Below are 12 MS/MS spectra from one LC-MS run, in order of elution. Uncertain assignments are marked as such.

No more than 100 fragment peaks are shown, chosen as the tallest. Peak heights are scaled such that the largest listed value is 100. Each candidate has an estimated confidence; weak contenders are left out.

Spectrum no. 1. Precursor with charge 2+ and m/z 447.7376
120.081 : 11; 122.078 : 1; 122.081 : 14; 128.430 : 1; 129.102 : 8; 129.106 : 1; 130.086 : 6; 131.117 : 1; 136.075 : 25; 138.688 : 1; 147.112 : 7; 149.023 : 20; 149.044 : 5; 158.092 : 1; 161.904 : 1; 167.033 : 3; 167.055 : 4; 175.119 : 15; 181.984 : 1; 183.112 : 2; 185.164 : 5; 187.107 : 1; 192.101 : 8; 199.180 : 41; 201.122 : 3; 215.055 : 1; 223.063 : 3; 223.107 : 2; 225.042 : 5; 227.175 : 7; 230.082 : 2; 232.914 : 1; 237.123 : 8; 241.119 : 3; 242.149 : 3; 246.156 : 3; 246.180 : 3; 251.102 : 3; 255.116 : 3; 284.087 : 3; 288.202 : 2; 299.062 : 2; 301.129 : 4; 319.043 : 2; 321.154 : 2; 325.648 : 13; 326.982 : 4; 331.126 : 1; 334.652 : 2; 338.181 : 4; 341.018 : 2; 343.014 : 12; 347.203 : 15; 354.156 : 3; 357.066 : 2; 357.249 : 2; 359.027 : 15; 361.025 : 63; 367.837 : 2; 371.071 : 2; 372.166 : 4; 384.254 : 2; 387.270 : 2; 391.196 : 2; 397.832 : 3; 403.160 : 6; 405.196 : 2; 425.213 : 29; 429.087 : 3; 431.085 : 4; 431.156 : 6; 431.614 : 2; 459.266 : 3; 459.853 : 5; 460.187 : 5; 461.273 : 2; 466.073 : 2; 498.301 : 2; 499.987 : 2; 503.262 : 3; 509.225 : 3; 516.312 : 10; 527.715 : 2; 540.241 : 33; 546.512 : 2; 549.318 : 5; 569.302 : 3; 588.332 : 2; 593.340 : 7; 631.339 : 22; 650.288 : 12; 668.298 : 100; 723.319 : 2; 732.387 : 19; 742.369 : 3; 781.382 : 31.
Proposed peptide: LLQDSYR [99%]
Error: -0.0 ppm
Backbone bonds with an ion: 6 of 6
Taxon: Staphylococcus aureus
Peak annotations:
175.119 → y1
338.181 → y2
425.213 → y3
540.241 → y4
668.298 → y5
334.652 → y5 2+
781.382 → y6
391.196 → y6 2+
227.175 → b2
158.092 → y1-NH3
321.154 → y2-NH3
650.288 → y5-H2O
325.648 → y5-H2O 2+
199.180 → a2
223.107 → int. SY-CO
242.149 → int. LQ
251.102 → int. SY
331.126 → int. QDS
136.075 → imm Y
Likely also present: YTDEVIR, charge 2, m/z 448.23; its peaks: y2 288.202, y3 387.270, y4 516.312, y5 631.339, y6 732.387

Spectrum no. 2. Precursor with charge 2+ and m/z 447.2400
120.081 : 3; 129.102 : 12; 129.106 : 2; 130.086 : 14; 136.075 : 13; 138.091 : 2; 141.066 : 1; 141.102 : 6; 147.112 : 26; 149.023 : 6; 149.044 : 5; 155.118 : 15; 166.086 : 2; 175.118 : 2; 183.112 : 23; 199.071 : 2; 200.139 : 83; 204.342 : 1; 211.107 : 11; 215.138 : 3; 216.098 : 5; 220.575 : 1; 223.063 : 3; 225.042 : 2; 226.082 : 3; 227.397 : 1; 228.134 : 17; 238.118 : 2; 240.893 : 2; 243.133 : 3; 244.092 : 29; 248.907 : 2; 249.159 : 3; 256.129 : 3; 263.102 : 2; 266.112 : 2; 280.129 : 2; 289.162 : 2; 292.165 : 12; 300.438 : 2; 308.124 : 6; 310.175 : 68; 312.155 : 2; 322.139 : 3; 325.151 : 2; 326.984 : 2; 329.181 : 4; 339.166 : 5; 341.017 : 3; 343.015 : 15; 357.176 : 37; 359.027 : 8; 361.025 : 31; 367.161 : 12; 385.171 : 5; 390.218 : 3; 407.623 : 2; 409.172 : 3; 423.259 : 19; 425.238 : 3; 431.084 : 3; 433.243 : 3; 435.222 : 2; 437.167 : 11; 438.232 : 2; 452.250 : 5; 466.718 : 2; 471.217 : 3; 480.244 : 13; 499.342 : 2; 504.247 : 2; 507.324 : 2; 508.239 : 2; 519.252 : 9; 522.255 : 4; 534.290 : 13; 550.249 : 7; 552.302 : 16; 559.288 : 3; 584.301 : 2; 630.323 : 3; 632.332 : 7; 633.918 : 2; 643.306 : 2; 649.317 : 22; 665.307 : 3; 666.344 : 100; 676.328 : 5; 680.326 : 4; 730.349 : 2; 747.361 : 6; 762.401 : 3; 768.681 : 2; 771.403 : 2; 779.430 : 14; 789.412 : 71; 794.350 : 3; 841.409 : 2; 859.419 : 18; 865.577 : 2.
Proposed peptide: NLNEIYK [99%]
Error: +0.0 ppm
Backbone bonds with an ion: 6 of 6
Peak annotations:
147.112 → y1
310.175 → y2
423.259 → y3
552.302 → y4
666.344 → y5
779.430 → y6
390.218 → y6 2+
228.134 → b2
471.217 → b4
584.301 → b5
747.361 → b6
129.102 → y1-H2O
130.086 → y1-NH3
292.165 → y2-H2O
534.290 → y4-H2O
649.317 → y5-NH3
762.401 → y6-NH3
211.107 → b2-NH3
325.151 → b3-NH3
200.139 → a2
438.232 → precursor-H2O 2+
215.138 → int. EI-CO
216.098 → int. NE-CO
226.082 → int. NE-H2O
243.133 → int. EI
244.092 → int. NE
339.166 → int. LNE-H2O
357.176 → int. LNE
136.075 → imm Y

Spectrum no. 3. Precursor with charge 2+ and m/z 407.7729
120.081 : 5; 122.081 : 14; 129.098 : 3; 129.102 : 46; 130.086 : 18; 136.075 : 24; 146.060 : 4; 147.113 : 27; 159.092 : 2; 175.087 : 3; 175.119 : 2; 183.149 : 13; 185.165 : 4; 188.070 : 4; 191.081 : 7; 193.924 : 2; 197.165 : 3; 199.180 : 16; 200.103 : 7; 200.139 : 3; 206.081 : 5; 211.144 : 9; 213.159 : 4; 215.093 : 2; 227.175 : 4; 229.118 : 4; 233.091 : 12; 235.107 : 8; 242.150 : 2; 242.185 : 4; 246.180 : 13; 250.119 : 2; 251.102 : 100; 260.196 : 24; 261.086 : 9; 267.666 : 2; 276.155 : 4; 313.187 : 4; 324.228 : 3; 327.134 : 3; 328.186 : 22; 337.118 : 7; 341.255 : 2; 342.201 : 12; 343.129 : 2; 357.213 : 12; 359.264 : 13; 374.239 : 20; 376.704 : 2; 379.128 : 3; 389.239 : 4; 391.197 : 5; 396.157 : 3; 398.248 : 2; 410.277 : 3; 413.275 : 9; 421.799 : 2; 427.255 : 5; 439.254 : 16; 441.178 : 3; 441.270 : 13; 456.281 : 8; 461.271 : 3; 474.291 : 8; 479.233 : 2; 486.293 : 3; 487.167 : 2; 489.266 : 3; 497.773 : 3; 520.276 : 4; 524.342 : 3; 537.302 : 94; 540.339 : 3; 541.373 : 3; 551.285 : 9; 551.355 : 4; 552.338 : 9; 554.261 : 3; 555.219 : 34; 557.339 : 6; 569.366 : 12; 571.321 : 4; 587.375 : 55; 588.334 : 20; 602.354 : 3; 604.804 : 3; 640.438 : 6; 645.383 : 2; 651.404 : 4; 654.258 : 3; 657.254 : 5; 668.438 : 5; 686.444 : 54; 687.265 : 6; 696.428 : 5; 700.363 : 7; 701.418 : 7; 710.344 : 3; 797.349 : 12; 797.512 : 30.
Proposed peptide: KVLDIVK [99%]
Error: -1.4 ppm
Backbone bonds with an ion: 6 of 6
Peak annotations:
147.113 → y1
246.180 → y2
359.264 → y3
474.291 → y4
587.375 → y5
686.444 → y6
341.255 → b3
456.281 → b4
569.366 → b5
668.438 → b6
129.102 → y1-H2O
130.086 → y1-NH3
211.144 → b2-NH3
324.228 → b3-NH3
439.254 → b4-NH3
551.355 → b5-H2O
552.338 → b5-NH3
651.404 → b6-NH3
541.373 → a5
640.438 → a6
328.186 → int. VLD
342.201 → int. LDI
441.270 → int. VLDI

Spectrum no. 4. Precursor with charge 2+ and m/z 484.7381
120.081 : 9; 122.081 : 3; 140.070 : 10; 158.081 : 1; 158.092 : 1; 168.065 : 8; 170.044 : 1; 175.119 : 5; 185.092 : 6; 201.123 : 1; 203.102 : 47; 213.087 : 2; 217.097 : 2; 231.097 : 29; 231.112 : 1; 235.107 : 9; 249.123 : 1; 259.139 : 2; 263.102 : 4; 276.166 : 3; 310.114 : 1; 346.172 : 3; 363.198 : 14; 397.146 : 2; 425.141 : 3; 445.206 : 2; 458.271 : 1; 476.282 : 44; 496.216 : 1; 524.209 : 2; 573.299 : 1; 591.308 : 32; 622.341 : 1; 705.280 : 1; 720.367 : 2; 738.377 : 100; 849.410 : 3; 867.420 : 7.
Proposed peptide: TEFDLSTR [99%]
Error: +0.6 ppm
Backbone bonds with an ion: 7 of 7
Taxon: Staphylococcus aureus
Peak annotations:
175.119 → y1
276.166 → y2
363.198 → y3
476.282 → y4
591.308 → y5
738.377 → y6
867.420 → y7
231.097 → b2
158.092 → y1-NH3
259.139 → y2-NH3
346.172 → y3-NH3
458.271 → y4-H2O
573.299 → y5-H2O
720.367 → y6-H2O
849.410 → y7-H2O
213.087 → b2-H2O
203.102 → a2
201.123 → int. LS
235.107 → int. FD-CO
263.102 → int. FD
120.081 → imm F

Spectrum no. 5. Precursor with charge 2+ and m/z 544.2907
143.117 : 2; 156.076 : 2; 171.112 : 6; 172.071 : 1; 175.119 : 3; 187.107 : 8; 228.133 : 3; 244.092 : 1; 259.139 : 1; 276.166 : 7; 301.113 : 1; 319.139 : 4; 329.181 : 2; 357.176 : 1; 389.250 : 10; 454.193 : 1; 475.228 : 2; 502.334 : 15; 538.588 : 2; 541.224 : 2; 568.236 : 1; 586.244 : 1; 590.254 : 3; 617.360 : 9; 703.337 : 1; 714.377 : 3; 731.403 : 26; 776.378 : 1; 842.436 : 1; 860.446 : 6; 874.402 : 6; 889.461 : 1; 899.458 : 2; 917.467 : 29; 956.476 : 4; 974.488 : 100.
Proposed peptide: IGGENDLLTR [99%]
Error: -0.1 ppm
Backbone bonds with an ion: 9 of 9
Taxon: Staphylococcus aureus
Peak annotations:
175.119 → y1
276.166 → y2
389.250 → y3
502.334 → y4
617.360 → y5
731.403 → y6
860.446 → y7
917.467 → y8
974.488 → y9
171.112 → b2
228.133 → b3
357.176 → b4
586.244 → b6
259.139 → y2-NH3
714.377 → y6-NH3
842.436 → y7-H2O
899.458 → y8-H2O
956.476 → y9-H2O
454.193 → b5-NH3
568.236 → b6-H2O
143.117 → a2
329.181 → a4
244.092 → int. EN
301.113 → int. GEN

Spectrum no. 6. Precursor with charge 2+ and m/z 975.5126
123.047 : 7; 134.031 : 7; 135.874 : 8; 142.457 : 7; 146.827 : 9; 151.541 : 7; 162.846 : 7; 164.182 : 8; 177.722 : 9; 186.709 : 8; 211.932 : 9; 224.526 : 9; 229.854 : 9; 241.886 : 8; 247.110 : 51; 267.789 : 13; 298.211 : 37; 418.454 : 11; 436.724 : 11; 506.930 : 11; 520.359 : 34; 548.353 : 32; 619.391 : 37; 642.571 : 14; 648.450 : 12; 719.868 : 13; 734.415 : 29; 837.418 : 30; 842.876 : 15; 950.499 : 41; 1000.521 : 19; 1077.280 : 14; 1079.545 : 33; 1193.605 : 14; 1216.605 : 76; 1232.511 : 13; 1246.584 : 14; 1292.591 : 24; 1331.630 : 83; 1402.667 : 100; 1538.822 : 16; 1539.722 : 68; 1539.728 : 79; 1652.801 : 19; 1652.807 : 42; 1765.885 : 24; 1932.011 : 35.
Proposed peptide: ALILHADHELNASAFTAR [99%]
Error: -0.6 ppm
Backbone bonds with an ion: 9 of 17
Peak annotations:
837.418 → y8
950.499 → y9
1079.545 → y10
1216.605 → y11
1331.630 → y12
1402.667 → y13
1539.728 → y14
1652.807 → y15
1765.885 → y16
298.211 → b3
548.353 → b5
619.391 → b6
734.415 → b7
1000.521 → b9
719.868 → b14-H2O 2+
520.359 → a5

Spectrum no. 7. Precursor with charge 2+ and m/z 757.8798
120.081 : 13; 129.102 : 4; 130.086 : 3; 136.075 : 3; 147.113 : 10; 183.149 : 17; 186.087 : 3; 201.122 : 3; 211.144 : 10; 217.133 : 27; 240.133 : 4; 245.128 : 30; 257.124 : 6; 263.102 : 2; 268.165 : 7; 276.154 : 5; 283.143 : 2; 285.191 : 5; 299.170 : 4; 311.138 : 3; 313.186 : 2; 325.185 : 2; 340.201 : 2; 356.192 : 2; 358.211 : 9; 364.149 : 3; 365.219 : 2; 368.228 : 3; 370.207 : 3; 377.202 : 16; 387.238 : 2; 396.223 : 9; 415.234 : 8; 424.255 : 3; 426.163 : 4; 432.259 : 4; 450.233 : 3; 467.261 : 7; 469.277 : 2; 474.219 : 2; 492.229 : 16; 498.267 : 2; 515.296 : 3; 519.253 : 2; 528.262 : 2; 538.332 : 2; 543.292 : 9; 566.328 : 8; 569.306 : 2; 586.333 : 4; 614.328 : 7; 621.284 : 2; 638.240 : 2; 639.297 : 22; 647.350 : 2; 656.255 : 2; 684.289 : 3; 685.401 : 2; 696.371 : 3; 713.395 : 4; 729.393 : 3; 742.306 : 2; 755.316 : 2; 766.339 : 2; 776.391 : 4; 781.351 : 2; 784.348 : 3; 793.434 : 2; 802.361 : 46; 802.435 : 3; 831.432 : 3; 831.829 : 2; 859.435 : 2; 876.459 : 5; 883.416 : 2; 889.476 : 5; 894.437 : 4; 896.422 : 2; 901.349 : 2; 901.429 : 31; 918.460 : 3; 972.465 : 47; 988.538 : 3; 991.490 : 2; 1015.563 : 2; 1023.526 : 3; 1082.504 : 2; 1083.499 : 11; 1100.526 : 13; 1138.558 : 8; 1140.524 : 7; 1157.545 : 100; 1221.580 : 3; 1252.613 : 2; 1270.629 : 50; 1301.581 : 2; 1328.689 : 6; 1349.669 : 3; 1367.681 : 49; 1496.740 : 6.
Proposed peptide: FPLGQAVYFDTEK [99%]
Error: -0.2 ppm
Backbone bonds with an ion: 12 of 12
Taxon: Staphylococcus aureus
Peak annotations:
147.113 → y1
276.154 → y2
377.202 → y3
492.229 → y4
639.297 → y5
802.361 → y6
901.429 → y7
972.465 → y8
1100.526 → y9
1157.545 → y10
1270.629 → y11
1367.681 → y12
245.128 → b2
358.211 → b3
415.234 → b4
543.292 → b5
614.328 → b6
713.395 → b7
876.459 → b8
1023.526 → b9
1138.558 → b10
129.102 → y1-H2O
130.086 → y1-NH3
474.219 → y4-H2O
621.284 → y5-H2O
784.348 → y6-H2O
883.416 → y7-H2O
1082.504 → y9-H2O
1083.499 → y9-NH3
1140.524 → y10-NH3
1252.613 → y11-H2O
1349.669 → y12-H2O
340.201 → b3-H2O
696.371 → b7-NH3
859.435 → b8-NH3
217.133 → a2
387.238 → a4
515.296 → a5
586.333 → a6
685.401 → a7
183.149 → int. PL-CO
186.087 → int. GQ
211.144 → int. PL
257.124 → int. GQA
263.102 → int. FD
268.165 → int. PLG
283.143 → int. YF-CO
299.170 → int. LGQ
311.138 → int. YF
356.192 → int. GQAV
364.149 → int. FDT
370.207 → int. LGQA
396.223 → int. PLGQ
426.163 → int. YFD
467.261 → int. PLGQA
566.328 → int. PLGQAV
120.081 → imm F
136.075 → imm Y

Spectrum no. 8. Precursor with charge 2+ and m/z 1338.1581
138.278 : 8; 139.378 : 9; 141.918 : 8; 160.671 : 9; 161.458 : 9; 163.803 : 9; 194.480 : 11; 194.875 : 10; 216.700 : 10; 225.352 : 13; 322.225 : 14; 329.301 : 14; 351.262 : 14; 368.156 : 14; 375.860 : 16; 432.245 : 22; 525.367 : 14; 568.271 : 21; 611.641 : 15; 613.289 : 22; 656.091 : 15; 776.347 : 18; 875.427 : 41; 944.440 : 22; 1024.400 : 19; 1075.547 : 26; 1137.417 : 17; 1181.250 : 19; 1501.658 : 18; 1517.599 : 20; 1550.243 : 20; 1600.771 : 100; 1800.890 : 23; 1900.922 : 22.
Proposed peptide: AAGADVQYVSIPSNGVWYDHIGIDK [60%]
Peak annotations:
432.245 → y4
1600.771 → y14
1800.890 → y16
613.289 → b7
776.347 → b8
875.427 → b9
1075.547 → b11
368.156 → b5-H2O
944.440 → b10-H2O

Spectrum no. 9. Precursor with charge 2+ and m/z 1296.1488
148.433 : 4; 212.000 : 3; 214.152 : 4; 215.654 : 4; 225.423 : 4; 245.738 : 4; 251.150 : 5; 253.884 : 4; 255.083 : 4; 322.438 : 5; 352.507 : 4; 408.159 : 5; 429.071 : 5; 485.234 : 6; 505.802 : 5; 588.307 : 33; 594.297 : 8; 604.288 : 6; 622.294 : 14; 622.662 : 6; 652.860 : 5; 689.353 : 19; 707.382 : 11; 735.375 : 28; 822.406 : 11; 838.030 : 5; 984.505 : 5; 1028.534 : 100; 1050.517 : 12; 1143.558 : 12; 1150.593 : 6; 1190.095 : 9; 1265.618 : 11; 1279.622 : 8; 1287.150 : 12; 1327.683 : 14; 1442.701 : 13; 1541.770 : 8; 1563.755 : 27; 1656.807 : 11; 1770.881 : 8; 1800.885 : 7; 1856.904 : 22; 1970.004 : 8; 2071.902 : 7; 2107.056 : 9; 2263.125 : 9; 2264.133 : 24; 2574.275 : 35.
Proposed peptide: NVDGVHLSLDVDALDPLETPGTGTR [80%] or NVDGVHLSLDVDAIDPLETPGTGTR [15%]
I/L variants: identical fragment masses.
Peak annotations, assuming the first:
588.307 → y6
689.353 → y7
1028.534 → y10
1143.558 → y11
1327.683 → y13
1442.701 → y14
1541.770 → y15
1656.807 → y16
1856.904 → y18
1970.004 → y19
2107.056 → y20
2263.125 → y22
485.234 → b5
622.294 → b6
735.375 → b7
822.406 → b8
1050.517 → b10
1563.755 → b15
604.288 → b6-H2O
594.297 → a6
707.382 → a7
1287.150 → precursor-H2O 2+
251.150 → int. HL
2264.133 → y22 M+1

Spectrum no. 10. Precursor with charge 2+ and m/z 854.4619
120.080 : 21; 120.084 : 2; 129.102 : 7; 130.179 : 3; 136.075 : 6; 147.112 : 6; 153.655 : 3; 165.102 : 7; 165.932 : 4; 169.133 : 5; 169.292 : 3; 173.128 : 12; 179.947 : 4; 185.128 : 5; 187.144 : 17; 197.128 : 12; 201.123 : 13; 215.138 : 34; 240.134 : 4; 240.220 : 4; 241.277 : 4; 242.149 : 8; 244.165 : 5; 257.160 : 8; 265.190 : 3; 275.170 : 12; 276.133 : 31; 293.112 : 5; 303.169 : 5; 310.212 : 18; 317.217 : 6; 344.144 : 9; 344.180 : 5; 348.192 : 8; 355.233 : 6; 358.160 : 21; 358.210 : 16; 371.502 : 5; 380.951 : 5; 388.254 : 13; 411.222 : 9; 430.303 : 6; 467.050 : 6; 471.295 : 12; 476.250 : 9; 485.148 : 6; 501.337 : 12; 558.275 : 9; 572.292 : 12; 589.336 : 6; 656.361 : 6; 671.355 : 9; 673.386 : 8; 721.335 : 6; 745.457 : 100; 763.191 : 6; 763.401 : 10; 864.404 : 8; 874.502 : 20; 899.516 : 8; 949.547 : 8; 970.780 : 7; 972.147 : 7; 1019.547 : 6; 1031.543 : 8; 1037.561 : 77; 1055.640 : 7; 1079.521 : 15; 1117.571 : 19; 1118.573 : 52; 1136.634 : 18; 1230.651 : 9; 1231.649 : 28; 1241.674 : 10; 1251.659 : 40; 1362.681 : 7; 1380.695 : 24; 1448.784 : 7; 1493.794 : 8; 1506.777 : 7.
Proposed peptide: ITIEDVYEPFLIQK [99%]
Error: -2.2 ppm
Backbone bonds with an ion: 11 of 13
Taxon: Staphylococcus aureus
Peak annotations:
147.112 → y1
275.170 → y2
388.254 → y3
501.337 → y4
745.457 → y6
874.502 → y7
1037.561 → y8
1136.634 → y9
1251.659 → y10
1380.695 → y11
1493.794 → y12
215.138 → b2
572.292 → b5
671.355 → b6
129.102 → y1-H2O
257.160 → y2-H2O
1019.547 → y8-H2O
1362.681 → y11-H2O
197.128 → b2-H2O
310.212 → b3-H2O
187.144 → a2
242.149 → int. IQ
293.112 → int. YE
344.144 → int. EDV
344.180 → int. TIE
355.233 → int. LIQ
358.160 → int. IED
358.210 → int. PFL
471.295 → int. PFLI
120.080 → imm F
136.075 → imm Y

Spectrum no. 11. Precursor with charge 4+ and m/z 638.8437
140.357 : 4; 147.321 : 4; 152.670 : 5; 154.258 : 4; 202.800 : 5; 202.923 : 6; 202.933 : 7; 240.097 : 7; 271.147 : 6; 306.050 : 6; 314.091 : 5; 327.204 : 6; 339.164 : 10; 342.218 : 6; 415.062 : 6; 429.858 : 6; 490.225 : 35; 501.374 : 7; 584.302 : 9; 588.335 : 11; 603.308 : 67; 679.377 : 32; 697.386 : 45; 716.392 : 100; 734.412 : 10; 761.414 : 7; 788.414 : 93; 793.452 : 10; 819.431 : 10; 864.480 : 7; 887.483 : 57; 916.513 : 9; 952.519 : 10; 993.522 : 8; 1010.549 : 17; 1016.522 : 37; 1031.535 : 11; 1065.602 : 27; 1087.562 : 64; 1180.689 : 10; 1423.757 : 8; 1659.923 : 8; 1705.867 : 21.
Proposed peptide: VMRPLHFAIIDEVDSILIDEAR [90%]
Error: -0.5 ppm
Backbone bonds with an ion: 8 of 21
Taxon: Staphylococcus aureus
Peak annotations:
490.225 → y4
603.308 → y5
716.392 → y6
916.513 → y8
1031.535 → y9
734.412 → b6
952.519 → b8
1065.602 → b9
761.414 → b13 2+
1705.867 → b15-H2O

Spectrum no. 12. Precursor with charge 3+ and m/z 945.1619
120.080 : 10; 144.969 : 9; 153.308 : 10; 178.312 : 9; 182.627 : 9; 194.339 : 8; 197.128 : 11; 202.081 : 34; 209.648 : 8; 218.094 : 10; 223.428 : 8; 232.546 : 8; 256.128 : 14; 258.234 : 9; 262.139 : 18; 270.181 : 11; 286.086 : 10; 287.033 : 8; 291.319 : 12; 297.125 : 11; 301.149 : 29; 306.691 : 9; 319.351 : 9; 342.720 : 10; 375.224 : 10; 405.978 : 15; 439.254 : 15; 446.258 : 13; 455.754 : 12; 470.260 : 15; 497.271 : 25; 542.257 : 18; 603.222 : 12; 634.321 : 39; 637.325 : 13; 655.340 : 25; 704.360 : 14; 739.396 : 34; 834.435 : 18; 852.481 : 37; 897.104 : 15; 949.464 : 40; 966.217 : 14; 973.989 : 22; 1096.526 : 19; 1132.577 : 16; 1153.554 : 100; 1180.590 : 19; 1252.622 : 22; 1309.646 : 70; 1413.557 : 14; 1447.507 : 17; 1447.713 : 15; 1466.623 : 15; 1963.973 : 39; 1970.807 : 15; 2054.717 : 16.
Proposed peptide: SNVLELTIPASTANLGVGFDSIGMALDK [90%]
Error: +2.1 ppm
Backbone bonds with an ion: 13 of 27
Taxon: Staphylococcus aureus
Peak annotations:
262.139 → y2
375.224 → y3
446.258 → y4
634.321 → y6
834.435 → y8
949.464 → y9
1096.526 → y10
1153.554 → y11
1252.622 → y12
1309.646 → y13
1963.973 → y20
202.081 → b2
301.149 → b3
739.396 → b7-H2O
852.481 → b8-H2O
256.128 → int. PAS
270.181 → int. LGV
542.257 → int. PASTAN
120.080 → imm F

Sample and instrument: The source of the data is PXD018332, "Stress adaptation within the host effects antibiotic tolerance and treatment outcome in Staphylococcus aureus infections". Taxon: Staphylococcus aureus. The study asks how host-mediated stress (acidic pH, neutrophils, murine abscesses) and antibiotic treatment promote antibiotic-tolerant persisters in Staphylococcus aureus. Proteomics of insoluble protein fractions was used to link protein aggregation with dormancy and regrowth. Insoluble protein fraction digested with trypsin by microwave-assisted digestion (60°C, 30 min), dried, dissolved in 0.1% formic acid; nanoAcquity UPLC coupled to Q Exactive, HCD fragmentation. Experimental condition: extract: insoluble protein fraction, trypsin digest. The protease here was trypsin. The mass spectrometer used for acquisition was Q Exactive.